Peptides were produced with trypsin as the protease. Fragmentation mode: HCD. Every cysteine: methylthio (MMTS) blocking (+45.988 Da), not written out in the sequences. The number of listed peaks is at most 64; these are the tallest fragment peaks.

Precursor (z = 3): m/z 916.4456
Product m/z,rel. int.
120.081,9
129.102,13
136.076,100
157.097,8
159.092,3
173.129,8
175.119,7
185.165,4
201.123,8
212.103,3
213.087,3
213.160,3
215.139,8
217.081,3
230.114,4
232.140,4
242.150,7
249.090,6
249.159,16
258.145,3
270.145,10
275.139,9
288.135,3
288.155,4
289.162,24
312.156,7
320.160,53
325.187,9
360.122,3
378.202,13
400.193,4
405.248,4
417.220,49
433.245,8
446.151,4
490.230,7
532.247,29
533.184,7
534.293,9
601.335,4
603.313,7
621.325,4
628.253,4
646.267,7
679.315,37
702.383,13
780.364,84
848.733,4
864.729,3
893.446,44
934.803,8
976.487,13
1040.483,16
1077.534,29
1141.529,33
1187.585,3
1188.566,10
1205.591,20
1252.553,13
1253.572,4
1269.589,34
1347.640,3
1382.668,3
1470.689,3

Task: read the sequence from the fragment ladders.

Taking the precursor at m/z 916.4456 with its charge of 3+, we get a neutral mass of 2746.315 Da.

y ladder, read from the C-terminal end, beginning with water plus a proton (19.018):
y1 175.119: +156.101 = R
y2 232.140: +57.021 = G
y3 289.162: +57.022 = G
y4 417.220: +128.058 = Q
y5 532.247: +115.027 = D
y6 679.315: +147.068 = F
y7 780.364: +101.049 = T
y8 893.446: +113.082 = L/I
y9 1040.483: +147.037 = M(+15.99)
y10 1141.529: +101.046 = T
y11 1269.589: +128.060 = Q
y12 1382.668: +113.079 = L/I
Mass difference, last y ion to MH+: 1364.65 = residues not identified by this step

We read the b series from the N-terminus, starting from a proton (1.007):
b 157.097: +156.090 = a mass that would fit R, or G + V
b 320.160: +163.063 = Y
b 433.245: +113.085 = L/I
b 534.293: +101.048 = T
b 621.325: +87.032 = S

Across the two ladders, b 621.325 to the complement of y 1382.668: 744.34 = residues not identified by this step

These singly charged ions give only part of the sequence: {156.090}YLTS{744.34}LQTM[+15.9949]LTFDQGGR. Each L may be isoleucine.

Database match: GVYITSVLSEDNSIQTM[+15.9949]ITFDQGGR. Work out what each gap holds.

The gap of 156.090 is GV, calculated 156.090.
The gap of 744.34 is VLSEDNS, calculated 744.329.
Its calculated mass is 2746.312 Da, and the precursor gives 2746.315.

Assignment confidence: almost certain
Ions assigned: 175.119 = y1, 232.140 = y2, 289.162 = y3, 417.220 = y4, 532.247 = y5, 679.315 = y6, 780.364 = y7, 893.446 = y8, 1040.483 = y9, 1141.529 = y10, 1269.589 = y11, 1382.668 = y12, 157.097 = b2, 320.160 = b3, 433.245 = b4, 534.293 = b5, 621.325 = b6, 400.193 = y4-NH3, 976.487 = y9-CH4SO, 1077.534 = y10-CH4SO, 1252.553 = y11-NH3, 1205.591 = y22-H2O++, 603.313 = b6-H2O, 702.383 = b7-H2O, 1347.640 = b13-H2O, 129.102 = a2, 405.248 = a4, 173.129 = internal LS-CO, 185.165 = internal VL-CO, 201.123 = internal LS, 212.103 = internal QT-H2O, 213.160 = internal VL, 215.139 = internal IT, 217.081 = internal SE, 230.114 = internal QT, 242.150 = internal IQ, 249.090 = internal TM[+15.9949], 270.145 = internal TSV-H2O, 288.155 = internal TSV, 378.202 = internal YIT, 446.151 = internal SEDN, 490.230 = internal IQTM[+15.9949], 120.081 = imm. F, 136.076 = imm. Y